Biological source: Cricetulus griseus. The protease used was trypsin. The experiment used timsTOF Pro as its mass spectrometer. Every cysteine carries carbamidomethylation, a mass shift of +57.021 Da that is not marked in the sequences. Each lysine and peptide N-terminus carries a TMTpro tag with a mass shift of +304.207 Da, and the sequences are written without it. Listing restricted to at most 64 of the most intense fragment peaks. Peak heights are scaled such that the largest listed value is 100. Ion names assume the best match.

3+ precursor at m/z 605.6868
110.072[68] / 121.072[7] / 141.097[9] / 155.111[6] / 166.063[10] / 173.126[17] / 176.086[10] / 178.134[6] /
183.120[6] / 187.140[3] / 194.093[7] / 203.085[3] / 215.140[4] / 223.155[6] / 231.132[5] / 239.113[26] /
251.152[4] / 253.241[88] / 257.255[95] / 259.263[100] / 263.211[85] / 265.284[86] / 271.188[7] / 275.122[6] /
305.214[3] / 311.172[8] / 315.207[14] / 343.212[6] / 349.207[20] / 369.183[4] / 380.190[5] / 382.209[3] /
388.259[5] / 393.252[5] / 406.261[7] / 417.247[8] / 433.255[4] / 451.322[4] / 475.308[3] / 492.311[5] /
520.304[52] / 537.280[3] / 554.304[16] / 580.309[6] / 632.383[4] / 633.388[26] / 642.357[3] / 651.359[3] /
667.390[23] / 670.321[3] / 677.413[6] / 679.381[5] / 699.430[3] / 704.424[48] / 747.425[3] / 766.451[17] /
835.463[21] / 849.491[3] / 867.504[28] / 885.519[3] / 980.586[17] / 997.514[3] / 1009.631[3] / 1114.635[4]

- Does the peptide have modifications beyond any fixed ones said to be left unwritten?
  The answer is no.

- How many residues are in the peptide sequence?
  Residue count: 13.

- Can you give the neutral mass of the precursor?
  The m/z less the proton mass (1.00728), all multiplied by 3, is 1814.039 Da.

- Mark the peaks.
  m/z 417.247: y3+ +EIR
m/z 554.304: y4+ +H
m/z 667.390: y5+ +L
m/z 766.451: y6+ +V
m/z 867.504: y7+ +T
m/z 980.586: y8+ +L
m/z 406.261: b1+ +T
m/z 520.304: b2+ +N
m/z 633.388: b3+ +I
m/z 704.424: b4+ +A
m/z 835.463: b5+ +M
m/z 537.280: y4-NH3+
m/z 849.491: y7-H2O+
m/z 492.311: a2+
m/z 380.190: internal-LHE
m/z 110.072: immonium H
m/z 305.214: tag ion

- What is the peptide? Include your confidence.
  TNIAMLTVLHEIR (confidence 99%)

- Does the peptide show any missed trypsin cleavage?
  None were missed.

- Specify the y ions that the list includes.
  y3, y4, y5, y6, y7 and y8.

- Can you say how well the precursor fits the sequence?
  The error is -1.3 ppm relative to the theoretical m/z of 605.6876.

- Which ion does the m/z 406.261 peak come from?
  The peak at m/z 406.261 comes from b1+, that is, the first residue (T), charge 1+.